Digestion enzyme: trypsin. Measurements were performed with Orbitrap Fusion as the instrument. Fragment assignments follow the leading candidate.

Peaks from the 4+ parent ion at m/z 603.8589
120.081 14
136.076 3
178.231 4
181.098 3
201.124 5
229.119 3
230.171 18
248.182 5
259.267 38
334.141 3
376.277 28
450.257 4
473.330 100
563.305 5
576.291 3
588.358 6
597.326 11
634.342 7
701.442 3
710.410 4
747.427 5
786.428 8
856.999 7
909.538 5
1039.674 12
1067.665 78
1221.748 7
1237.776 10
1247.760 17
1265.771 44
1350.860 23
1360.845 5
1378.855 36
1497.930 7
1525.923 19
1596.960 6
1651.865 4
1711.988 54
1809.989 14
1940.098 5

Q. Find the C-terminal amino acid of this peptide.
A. Lysine, K.

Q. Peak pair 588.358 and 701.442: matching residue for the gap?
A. The two peaks differ by 113.084; this matches leucine or isoleucine (L/I), residue mass 113.084.

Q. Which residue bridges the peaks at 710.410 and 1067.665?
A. Taking the difference yields 357.255, in agreement with lysine (K) with a TMT 6/10/11-plex tag, residue mass 357.258.

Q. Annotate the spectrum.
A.
120.08: F immonium
136.08: Y immonium
201.12: internal DL-CO
229.12: internal DL
230.17: cleaved tag
334.14: internal FAD
376.28: y1
450.26: b2
473.33: y2
588.36: y3
597.33: b3
701.44: y4
710.41: b4
1039.67: a5
1067.67: b5
1237.78: a7
1247.76: b7-H2O
1265.77: b7
1350.86: a8
1360.85: b8-H2O
1378.86: b8
1497.93: a9
1525.92: b9
1596.96: b10
1711.99: b11
1940.10: b13

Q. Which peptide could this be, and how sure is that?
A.
1. [+229.1629]-GYFIK[+229.1629]PTIFADLDPK[+229.1629], 0.99

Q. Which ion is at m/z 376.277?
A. The signal at m/z 376.277 corresponds to y1, namely the last residue (K), charge 1+.

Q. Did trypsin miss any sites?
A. Count: 0.